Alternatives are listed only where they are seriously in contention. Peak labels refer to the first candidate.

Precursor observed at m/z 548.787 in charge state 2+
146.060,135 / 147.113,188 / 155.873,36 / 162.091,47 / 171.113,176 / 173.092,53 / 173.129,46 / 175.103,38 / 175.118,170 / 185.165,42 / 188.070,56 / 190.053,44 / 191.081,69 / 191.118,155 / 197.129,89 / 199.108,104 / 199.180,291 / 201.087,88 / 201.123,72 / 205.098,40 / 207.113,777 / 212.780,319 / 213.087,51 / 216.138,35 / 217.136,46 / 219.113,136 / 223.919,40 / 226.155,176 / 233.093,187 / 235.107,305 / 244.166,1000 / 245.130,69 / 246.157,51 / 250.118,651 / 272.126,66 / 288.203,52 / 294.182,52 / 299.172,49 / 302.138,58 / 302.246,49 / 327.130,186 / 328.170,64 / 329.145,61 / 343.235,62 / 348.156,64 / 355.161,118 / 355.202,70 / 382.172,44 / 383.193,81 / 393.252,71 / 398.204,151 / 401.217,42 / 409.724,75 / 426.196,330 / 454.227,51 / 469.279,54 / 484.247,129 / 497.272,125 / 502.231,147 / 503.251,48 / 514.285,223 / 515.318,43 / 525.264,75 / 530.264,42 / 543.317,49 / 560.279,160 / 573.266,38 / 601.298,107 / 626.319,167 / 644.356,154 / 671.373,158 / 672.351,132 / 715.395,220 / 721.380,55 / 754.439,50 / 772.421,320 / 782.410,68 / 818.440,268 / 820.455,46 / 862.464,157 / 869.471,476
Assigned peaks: 244.166 = y2, 207.113 = a2, 235.107 = b2, 715.395 = y7, 147.113 = y1, 226.155 = y2-H2O, 862.464 = y8, 644.356 = y6, 272.126 = internal AEA, 348.156 = internal FAE, 343.235 = y3, 382.172 = b3, 515.318 = y5
Top hit: YAFAEATVPK (prob. 0.99)
Modified residues: none | Formula: C52H77N11O15 | Calculated mass: 1095.5601 Da | From protein: Propionyl-CoA carboxylase beta chain, mitochondrial (PCCB, P05166) | Residues: 417-426 | Observed mass: 1095.559 Da | Cleavage: one end was not made by the enzyme | Order taken from the database: Y1-A2, A6-T7

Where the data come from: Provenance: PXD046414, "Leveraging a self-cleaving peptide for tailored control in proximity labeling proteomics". Source species: Homo sapiens. Experimental condition: material: cells; extract: streptavidin pull-down of biotinylated proteins. The digest was prepared with trypsin. Note that the instrument was Q Exactive HF. Fragment m/z values are singly charged equivalents where a charge could be assigned, and as recorded otherwise.